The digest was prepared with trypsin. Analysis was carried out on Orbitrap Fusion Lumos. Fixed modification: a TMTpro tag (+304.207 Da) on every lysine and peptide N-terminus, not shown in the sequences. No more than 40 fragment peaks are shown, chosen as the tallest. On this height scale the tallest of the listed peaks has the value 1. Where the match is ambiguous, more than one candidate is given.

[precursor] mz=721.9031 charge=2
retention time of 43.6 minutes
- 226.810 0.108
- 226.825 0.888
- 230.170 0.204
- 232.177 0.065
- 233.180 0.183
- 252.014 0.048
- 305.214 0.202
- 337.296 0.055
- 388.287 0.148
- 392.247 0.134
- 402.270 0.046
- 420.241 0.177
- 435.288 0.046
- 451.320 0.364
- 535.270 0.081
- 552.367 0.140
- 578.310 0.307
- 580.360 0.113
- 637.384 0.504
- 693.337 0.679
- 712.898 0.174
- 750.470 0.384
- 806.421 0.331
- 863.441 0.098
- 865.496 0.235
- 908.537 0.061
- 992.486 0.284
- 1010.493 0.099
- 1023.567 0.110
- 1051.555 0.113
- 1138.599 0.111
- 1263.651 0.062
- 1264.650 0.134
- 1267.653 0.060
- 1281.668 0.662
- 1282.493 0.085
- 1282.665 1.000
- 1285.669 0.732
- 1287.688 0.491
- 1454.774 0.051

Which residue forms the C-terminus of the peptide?
K (lysine).

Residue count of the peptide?
Residue count: 8.

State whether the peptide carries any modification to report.
No modification to report.

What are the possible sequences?
SADDIGEK
Conf.: high, 99%

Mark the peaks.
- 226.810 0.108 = ?
- 226.825 0.888 = ?
- 230.170 0.204 = ?
- 232.177 0.065 = ?
- 233.180 0.183 = ?
- 252.014 0.048 = ?
- 305.214 0.202 = intact tag
- 337.296 0.055 = ?
- 388.287 0.148 = ?
- 392.247 0.134 = b1
- 402.270 0.046 = ?
- 420.241 0.177 = ?
- 435.288 0.046 = a2
- 451.320 0.364 = y1
- 535.270 0.081 = ?
- 552.367 0.140 = ?
- 578.310 0.307 = b3
- 580.360 0.113 = y2
- 637.384 0.504 = y3
- 693.337 0.679 = b4
- 712.898 0.174 = precursor-H2O++
- 750.470 0.384 = y4
- 806.421 0.331 = b5
- 863.441 0.098 = b6
- 865.496 0.235 = y5
- 908.537 0.061 = ?
- 992.486 0.284 = b7
- 1010.493 0.099 = ?
- 1023.567 0.110 = ?
- 1051.555 0.113 = y7
- 1138.599 0.111 = ?
- 1263.651 0.062 = ?
- 1264.650 0.134 = ?
- 1267.653 0.060 = ?
- 1281.668 0.662 = ?
- 1282.493 0.085 = ?
- 1282.665 1.000 = ?
- 1285.669 0.732 = ?
- 1287.688 0.491 = ?
- 1454.774 0.051 = ?

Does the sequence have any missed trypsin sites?
No.

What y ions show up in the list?
y1, y2, y3, y4, y5 and y7.

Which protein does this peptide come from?
Tail-specific protease (prc, Q6MP94), residues 530 to 537.

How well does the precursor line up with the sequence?
The error is +0.5 ppm relative to the theoretical m/z of 721.9028.